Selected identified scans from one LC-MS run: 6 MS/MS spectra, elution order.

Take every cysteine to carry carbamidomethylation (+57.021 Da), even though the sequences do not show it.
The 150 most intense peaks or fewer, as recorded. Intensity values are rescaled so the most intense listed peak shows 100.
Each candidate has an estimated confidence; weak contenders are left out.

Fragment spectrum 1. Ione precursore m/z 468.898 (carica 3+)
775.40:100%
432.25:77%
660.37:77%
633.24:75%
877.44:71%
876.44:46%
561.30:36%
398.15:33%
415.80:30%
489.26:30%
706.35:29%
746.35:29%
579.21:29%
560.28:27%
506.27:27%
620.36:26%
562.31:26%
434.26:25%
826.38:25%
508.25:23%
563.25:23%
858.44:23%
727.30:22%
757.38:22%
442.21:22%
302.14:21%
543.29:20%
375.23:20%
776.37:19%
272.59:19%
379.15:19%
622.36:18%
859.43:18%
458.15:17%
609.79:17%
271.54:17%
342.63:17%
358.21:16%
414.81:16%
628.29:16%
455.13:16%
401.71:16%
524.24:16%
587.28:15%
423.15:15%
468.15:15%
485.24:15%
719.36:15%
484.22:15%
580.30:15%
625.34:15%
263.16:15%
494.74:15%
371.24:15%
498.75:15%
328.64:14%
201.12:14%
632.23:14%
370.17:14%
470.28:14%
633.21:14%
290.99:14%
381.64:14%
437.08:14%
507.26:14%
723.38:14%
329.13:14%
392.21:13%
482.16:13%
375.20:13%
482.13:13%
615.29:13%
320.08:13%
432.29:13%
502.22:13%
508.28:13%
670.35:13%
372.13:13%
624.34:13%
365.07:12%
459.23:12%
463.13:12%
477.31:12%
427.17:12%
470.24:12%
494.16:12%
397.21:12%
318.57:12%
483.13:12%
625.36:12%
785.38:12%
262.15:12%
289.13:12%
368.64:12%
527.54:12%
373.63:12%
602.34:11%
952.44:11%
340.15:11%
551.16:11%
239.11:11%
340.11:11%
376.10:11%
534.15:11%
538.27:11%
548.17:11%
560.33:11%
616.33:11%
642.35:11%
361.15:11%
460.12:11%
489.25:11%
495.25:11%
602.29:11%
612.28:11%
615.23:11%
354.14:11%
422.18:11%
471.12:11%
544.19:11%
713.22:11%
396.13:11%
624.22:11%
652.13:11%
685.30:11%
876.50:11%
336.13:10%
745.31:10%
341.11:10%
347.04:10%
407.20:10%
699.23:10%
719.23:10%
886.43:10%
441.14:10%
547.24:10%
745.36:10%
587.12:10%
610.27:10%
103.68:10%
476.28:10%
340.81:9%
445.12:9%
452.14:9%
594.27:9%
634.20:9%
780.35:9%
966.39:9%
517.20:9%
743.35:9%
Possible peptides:
1) LDYHTDVEGLSR [99%]
Identified fragments:
  201.12 a2
  262.15 y2
  336.13 internal HTD-H2O
  354.14 internal HTD
  358.21 y3-NH3
  375.23 y3
  432.25 y4
  507.26 y9²⁺
  543.29 y5-H2O
  561.30 y5
  562.31 y5 isotope
  612.28 b5-H2O
  642.35 y6-H2O
  660.37 y6
  727.30 b6-H2O
  745.31 b6
  757.38 y7-H2O
  775.40 y7
  826.38 b7-H2O
  858.44 y8-H2O
  859.43 y8-NH3
  876.44 y8

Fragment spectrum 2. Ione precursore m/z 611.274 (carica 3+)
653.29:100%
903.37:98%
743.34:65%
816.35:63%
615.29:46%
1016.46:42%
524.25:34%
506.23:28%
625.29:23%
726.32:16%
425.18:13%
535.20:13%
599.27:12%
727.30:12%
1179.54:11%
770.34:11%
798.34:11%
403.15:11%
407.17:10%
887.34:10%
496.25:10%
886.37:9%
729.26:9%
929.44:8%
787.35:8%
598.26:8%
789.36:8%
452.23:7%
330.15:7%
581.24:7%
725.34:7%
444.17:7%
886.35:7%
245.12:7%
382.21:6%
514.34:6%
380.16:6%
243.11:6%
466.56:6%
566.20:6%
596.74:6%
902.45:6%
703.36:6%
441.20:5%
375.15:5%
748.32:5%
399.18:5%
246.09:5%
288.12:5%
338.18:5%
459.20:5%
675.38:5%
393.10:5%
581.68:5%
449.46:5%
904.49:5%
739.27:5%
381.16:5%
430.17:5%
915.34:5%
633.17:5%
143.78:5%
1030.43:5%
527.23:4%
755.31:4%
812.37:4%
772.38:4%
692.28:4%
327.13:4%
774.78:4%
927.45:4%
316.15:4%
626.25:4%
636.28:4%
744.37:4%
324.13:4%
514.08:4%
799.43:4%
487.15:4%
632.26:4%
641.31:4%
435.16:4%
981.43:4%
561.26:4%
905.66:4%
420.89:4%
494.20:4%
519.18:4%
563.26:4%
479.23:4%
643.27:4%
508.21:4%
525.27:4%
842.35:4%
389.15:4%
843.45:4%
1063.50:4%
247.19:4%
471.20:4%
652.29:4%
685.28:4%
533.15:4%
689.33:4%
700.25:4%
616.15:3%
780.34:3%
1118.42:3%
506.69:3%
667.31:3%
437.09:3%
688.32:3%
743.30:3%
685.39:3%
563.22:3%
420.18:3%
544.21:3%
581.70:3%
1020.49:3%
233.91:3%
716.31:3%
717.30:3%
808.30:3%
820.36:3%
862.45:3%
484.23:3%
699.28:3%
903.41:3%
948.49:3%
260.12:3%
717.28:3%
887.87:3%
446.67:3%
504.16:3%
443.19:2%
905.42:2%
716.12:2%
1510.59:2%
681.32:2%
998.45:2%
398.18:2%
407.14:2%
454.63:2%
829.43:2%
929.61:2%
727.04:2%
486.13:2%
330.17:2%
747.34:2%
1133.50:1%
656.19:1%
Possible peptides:
1) HGETVEYICQNYYR [99%]
Identified fragments:
  243.11 internal QN
  288.12 internal GET
  324.13 b3
  327.13 internal YY
  330.17 internal ETV
  338.18 y2
  407.17 b4-H2O
  425.18 b4
  496.25 a5
  506.23 b5-H2O
  524.25 b5
  566.20 internal CQNY
  598.26 y4-NH3
  615.29 y4
  653.29 b6
  726.32 y5-NH3
  743.34 y5
  798.34 b7-H2O
  816.35 b7
  820.36 b13-H2O²⁺
  886.35 y6-NH3
  903.37 y6
  929.44 b8
  1016.46 y7
  1179.54 y8

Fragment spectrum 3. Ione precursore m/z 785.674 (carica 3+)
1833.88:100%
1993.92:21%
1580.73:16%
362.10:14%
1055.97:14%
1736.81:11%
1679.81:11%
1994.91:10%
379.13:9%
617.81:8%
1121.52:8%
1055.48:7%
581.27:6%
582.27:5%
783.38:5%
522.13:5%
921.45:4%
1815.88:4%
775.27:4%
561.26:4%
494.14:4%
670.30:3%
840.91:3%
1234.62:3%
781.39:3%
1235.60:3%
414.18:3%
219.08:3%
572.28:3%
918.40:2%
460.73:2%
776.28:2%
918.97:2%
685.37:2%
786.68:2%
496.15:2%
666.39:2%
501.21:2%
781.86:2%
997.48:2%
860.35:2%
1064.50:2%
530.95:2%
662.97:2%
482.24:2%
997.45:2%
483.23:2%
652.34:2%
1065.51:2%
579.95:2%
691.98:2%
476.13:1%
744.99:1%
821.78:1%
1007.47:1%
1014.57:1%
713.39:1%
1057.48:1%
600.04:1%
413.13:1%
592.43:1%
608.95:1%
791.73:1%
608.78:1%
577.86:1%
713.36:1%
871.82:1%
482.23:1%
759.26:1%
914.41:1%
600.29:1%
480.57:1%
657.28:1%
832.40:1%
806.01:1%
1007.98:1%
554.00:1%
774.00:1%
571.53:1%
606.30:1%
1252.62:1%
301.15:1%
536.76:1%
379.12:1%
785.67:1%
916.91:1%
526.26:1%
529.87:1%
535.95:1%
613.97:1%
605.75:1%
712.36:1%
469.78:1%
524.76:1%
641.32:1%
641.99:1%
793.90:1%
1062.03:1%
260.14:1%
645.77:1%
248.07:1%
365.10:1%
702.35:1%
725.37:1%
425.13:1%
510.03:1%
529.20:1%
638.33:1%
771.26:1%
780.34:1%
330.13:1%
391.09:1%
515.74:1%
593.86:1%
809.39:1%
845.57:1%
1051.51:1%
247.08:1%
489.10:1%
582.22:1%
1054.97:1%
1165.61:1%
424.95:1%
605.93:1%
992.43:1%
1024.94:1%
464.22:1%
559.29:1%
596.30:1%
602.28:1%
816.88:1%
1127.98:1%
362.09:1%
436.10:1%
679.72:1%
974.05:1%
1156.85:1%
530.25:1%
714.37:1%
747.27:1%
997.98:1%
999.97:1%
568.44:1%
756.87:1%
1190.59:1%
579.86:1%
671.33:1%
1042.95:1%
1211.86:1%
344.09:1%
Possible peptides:
1) DMDCPGVCSVLGGSHISTYDGK [99%]
Identified fragments:
  219.08 a2
  247.08 b2
  301.15 y3-H2O
  344.09 b3-H2O
  362.10 b3
  414.18 internal CPGV
  460.73 y8²⁺
  464.22 y4-H2O
  482.23 y4
  494.14 a4
  501.21 internal PGVCS
  522.13 b4
  561.26 y11²⁺
  617.81 y12²⁺
  670.30 y6
  702.35 y14-NH3²⁺
  775.27 b7
  776.28 b7 isotope
  781.86 y15-H2O²⁺
  783.38 y7
  997.45 y19²⁺
  1007.47 y9
  1054.97 y20²⁺
  1064.50 y10
  1121.52 y11
  1234.62 y12
  1580.73 y15
  1679.81 y16
  1736.81 y17
  1815.88 y18-H2O
  1833.88 y18
  1993.92 y19
  1994.91 y19 isotope

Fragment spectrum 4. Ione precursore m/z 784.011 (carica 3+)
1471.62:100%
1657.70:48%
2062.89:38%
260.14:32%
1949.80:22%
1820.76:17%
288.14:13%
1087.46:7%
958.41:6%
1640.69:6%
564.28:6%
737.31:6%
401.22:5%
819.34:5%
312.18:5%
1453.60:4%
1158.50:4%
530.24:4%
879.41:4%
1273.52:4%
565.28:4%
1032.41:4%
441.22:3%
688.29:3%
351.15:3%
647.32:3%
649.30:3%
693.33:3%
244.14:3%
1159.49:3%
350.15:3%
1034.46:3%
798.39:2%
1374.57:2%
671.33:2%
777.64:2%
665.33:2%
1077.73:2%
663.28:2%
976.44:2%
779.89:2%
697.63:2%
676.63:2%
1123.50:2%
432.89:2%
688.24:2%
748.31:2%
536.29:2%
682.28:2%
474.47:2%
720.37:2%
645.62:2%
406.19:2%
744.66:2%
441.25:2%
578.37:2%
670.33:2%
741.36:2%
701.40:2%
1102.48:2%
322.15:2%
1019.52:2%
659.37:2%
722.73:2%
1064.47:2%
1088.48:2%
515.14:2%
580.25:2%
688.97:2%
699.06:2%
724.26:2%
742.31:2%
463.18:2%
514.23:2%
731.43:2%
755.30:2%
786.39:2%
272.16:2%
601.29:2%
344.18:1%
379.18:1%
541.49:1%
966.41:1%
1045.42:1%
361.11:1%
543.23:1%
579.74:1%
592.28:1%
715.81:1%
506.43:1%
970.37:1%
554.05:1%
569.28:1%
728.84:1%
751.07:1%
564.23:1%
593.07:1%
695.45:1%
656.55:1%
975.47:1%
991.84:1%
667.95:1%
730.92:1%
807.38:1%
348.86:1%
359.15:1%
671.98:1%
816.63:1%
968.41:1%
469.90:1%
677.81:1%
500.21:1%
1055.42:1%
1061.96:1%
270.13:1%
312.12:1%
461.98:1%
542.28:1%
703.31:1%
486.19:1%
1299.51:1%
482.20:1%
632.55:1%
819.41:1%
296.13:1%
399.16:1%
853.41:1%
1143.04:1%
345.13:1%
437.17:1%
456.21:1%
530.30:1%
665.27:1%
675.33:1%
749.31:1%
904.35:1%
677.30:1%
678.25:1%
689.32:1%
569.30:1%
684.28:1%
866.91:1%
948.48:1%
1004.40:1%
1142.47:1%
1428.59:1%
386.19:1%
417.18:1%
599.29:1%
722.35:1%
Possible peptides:
1) TWIEYWPTDAECQTQEHR [99%]
Identified fragments:
  260.14 a2
  270.13 b2-H2O
  288.14 b2
  312.18 y2
  322.15 internal YW-CO
  350.15 internal YW
  361.11 internal AEC
  401.22 b3
  406.19 internal IEY
  441.22 y3
  569.28 y4
  592.28 internal WIEY
  665.33 a5
  670.33 y5
  693.33 b5
  798.39 y6
  879.41 b6
  958.41 y7
  966.41 y15-H2O²⁺
  1087.46 y8
  1158.50 y9
  1159.49 y9 isotope
  1273.52 y10
  1374.57 y11
  1453.60 y12-H2O
  1471.62 y12
  1640.69 y13-NH3
  1657.70 y13
  1820.76 y14
  1949.80 y15
  2062.89 y16

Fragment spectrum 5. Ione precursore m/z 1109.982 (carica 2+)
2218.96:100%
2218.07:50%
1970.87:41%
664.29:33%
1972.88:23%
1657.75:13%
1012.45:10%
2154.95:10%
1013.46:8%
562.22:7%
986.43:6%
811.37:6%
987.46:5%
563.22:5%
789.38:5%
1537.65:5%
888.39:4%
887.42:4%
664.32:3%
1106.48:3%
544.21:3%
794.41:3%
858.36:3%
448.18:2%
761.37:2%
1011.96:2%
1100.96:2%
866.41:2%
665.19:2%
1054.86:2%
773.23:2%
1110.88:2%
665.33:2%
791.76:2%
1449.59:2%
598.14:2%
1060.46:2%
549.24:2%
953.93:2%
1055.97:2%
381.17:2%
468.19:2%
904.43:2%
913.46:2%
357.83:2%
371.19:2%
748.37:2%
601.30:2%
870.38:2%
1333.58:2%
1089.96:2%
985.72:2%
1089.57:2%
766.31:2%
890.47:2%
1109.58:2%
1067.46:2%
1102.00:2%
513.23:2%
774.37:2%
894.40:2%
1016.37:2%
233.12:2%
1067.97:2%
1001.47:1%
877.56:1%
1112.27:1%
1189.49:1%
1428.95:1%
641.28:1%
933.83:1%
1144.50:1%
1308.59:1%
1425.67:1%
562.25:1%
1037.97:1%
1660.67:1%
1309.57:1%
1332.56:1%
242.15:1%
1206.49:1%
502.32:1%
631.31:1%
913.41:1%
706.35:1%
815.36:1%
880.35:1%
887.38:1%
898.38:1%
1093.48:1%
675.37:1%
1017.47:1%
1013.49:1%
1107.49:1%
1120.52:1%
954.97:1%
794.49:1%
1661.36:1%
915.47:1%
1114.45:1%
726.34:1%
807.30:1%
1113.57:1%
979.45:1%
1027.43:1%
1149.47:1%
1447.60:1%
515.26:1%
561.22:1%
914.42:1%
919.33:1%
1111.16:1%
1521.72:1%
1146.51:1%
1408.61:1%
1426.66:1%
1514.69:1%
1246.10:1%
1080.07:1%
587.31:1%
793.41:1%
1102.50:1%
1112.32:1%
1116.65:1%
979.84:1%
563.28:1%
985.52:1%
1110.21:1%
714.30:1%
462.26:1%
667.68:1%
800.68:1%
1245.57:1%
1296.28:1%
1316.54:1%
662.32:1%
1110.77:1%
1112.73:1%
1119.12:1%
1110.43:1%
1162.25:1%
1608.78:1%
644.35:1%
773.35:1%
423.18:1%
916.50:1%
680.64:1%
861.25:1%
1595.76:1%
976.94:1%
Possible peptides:
1) TM(ox)PTDPLDSTMTTFPGSM(ox)EK [90%]
Identified fragments:
  423.18 y3
  544.21 b5-H2O
  549.24 y5-H2O
  562.22 b5
  563.22 b5 isotope
  664.29 y6
  811.37 y7
  887.38 b8
  894.40 y8-H2O
  976.94 y18-H2O²⁺
  1100.96 precursor-H2O²⁺
  1144.50 y10
  1206.49 b11
  1245.57 y11
  1332.56 y12
  1408.61 b13
  1447.60 y13
  1537.65 b14-H2O
  1657.75 y15
  1970.87 y18
  2218.96 precursor

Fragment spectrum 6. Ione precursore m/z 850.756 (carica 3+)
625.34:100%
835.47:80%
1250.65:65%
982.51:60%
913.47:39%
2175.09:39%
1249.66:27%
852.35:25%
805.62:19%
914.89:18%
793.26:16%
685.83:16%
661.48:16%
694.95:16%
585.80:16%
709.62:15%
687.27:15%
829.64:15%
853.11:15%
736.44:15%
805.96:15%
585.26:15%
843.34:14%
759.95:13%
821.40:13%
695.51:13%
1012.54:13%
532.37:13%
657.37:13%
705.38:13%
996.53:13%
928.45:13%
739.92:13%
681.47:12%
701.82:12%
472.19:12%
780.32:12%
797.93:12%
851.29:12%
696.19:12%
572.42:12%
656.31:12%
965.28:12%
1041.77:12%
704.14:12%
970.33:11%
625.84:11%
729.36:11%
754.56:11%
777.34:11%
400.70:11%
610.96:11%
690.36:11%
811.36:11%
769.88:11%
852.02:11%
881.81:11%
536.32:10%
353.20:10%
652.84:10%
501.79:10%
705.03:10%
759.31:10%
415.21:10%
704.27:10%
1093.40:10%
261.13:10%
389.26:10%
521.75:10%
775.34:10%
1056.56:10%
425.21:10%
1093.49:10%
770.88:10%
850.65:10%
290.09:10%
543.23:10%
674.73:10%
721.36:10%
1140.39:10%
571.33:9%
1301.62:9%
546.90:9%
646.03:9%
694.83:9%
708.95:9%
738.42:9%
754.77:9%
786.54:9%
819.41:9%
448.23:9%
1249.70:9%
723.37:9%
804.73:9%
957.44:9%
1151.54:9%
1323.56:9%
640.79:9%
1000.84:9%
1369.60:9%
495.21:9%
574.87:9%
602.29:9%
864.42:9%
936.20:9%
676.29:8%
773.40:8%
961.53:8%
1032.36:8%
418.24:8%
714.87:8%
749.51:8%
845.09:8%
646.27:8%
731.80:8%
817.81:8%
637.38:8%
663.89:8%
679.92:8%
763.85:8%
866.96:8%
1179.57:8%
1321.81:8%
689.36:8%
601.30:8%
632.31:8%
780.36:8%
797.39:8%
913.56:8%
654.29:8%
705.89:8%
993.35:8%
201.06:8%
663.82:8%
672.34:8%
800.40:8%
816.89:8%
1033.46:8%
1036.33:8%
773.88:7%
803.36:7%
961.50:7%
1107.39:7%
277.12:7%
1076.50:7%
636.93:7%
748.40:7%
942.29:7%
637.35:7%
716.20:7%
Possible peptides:
1) FEVPQAQIVCEPGIM(ox)PTTFITR [90%]
Identified fragments:
  277.12 b2
  389.26 y3
  418.24 y7²⁺
  536.32 y4
  601.30 b5
  625.34 y11²⁺
  625.84 y11²⁺ isotope
  672.34 b6
  738.42 y6
  769.88 y13²⁺
  800.40 b7
  819.41 y14²⁺
  835.47 y7
  845.09 precursor-NH3³⁺
  866.96 y15-H2O²⁺
  913.47 b8
  982.51 y8
  1012.54 b9
  1249.66 y11
  1301.62 b11
  2175.09 y19

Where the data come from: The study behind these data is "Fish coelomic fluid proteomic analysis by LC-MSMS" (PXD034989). Digestion: trypsin. For these measurements the instrument was timsTOF Pro.